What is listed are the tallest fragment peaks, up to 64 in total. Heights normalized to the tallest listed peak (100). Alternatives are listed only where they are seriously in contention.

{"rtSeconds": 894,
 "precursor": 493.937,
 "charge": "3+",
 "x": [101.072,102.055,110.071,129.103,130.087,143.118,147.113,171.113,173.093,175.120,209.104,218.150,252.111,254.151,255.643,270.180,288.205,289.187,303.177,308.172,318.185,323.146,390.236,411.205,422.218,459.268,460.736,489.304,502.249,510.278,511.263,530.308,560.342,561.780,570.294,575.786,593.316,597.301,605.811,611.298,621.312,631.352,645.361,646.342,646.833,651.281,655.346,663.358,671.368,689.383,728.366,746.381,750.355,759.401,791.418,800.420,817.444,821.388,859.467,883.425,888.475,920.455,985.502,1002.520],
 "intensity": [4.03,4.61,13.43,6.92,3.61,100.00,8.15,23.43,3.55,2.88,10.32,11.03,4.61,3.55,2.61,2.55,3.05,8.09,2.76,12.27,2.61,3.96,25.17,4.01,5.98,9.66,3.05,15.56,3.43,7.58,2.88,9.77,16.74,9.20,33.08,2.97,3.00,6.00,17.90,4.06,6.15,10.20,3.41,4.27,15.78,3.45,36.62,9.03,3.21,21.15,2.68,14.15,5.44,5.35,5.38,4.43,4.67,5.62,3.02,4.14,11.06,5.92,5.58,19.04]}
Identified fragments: 147.113 y1 | 218.150 y2 | 289.187 y3 | 390.236 y4 | 489.304 y5 | 560.342 y6 | 689.383 y7 | 817.444 y8 | 888.475 y9 | 1002.520 y10 | 570.294 y11 2+ | 605.811 y12 2+ | 655.346 y13 2+ | 171.113 b2 | 270.180 b3 | 663.358 b7 | 791.418 b8 | 920.455 b9 | 460.736 b9 2+ | 129.103 y1-H2O | 130.087 y1-NH3 | 671.368 y7-H2O | 800.420 y8-NH3 | 985.502 y10-NH3 | 561.780 y11-NH3 2+ | 597.301 y12-NH3 2+ | 646.833 y13-NH3 2+ | 143.118 a2 | 173.093 internal TA | 209.104 internal AH | 252.111 internal HN | 308.172 internal VAH | 323.146 internal AHN | 422.218 internal VAHN | 101.072 imm Q | 102.055 imm E | 110.071 imm H
Assignment: GIVAHNAQEAVTAAK (0.99)
PTMs: none
Chemical formula: C63H106N20O21
Matched intensity: 79%
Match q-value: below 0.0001
Likely also present: GALDTAGVAGR/2 at m/z 494.27, with 175.120 y1 | 303.177 y3 | 459.268 y5 | 530.308 y6 | 631.352 y7 | 746.381 y8 | 859.467 y9

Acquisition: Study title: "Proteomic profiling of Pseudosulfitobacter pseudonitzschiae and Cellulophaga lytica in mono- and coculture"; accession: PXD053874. Species in the dataset: Cellulophaga lytica and Pseudosulfitobacter pseudonitzschiae. Conditions of this sample: material: cells from agar colonies; medium: RMAR agar (1.2% agar). The sample was digested using trypsin. Data were collected with HCD fragmentation on Orbitrap Exploris 480.